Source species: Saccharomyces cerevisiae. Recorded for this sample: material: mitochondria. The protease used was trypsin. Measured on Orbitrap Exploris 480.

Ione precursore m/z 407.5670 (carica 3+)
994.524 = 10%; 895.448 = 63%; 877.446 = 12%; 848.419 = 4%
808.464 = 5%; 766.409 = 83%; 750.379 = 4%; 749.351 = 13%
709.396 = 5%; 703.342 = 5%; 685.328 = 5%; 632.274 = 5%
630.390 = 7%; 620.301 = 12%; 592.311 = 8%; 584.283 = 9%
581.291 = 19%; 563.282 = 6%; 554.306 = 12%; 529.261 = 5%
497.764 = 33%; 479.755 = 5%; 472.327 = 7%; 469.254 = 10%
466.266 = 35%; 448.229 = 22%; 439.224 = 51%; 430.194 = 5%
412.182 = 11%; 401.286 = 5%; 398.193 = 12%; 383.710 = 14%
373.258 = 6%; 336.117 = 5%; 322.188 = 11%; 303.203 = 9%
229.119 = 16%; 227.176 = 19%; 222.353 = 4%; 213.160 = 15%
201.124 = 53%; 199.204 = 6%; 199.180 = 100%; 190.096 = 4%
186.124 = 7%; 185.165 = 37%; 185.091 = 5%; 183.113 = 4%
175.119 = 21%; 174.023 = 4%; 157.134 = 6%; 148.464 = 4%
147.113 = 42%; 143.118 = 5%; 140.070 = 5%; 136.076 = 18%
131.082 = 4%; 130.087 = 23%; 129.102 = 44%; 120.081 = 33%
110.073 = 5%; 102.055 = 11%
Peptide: LIVEGKDYGVK
Confidence in the match: confident, 99%
Modified residues: none | Formula: C56H93N13O17 | Error: -1.7 ppm | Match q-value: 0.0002 | Taxon: Saccharomyces cerevisiae
Peak assignments:
994.524 = 10% y(9); 895.448 = 63% y(8); 877.446 = 12% y(8)-18; 848.419 = 4% ?
808.464 = 5% ?; 766.409 = 83% y(7); 750.379 = 4% ?; 749.351 = 13% ?
709.396 = 5% ?; 703.342 = 5% ?; 685.328 = 5% ?; 632.274 = 5% ?
630.390 = 7% ?; 620.301 = 12% ?; 592.311 = 8% ?; 584.283 = 9% ?
581.291 = 19% y(5); 563.282 = 6% y(5)-18; 554.306 = 12% y(10)^2+; 529.261 = 5% ?
497.764 = 33% y(9)^2+; 479.755 = 5% ?; 472.327 = 7% ?; 469.254 = 10% ?
466.266 = 35% y(4); 448.229 = 22% y(8)^2+; 439.224 = 51% y(8)-18^2+; 430.194 = 5% int(EGKD)
412.182 = 11% ?; 401.286 = 5% ?; 398.193 = 12% ?; 383.710 = 14% y(7)^2+
373.258 = 6% ?; 336.117 = 5% int(DYG); 322.188 = 11% ?; 303.203 = 9% y(3)
229.119 = 16% int(VE); 227.176 = 19% b(2); 222.353 = 4% ?; 213.160 = 15% int(IV)
201.124 = 53% int(VE-28); 199.204 = 6% ?; 199.180 = 100% a(2); 190.096 = 4% ?
186.124 = 7% int(GK); 185.165 = 37% int(IV-28); 185.091 = 5% ?; 183.113 = 4% ?
175.119 = 21% ?; 174.023 = 4% ?; 157.134 = 6% ?; 148.464 = 4% ?
147.113 = 42% y(1); 143.118 = 5% ?; 140.070 = 5% ?; 136.076 = 18% immonium Y
131.082 = 4% ?; 130.087 = 23% y(1)-17; 129.102 = 44% y(1)-18; 120.081 = 33% ?
110.073 = 5% ?; 102.055 = 11% immonium E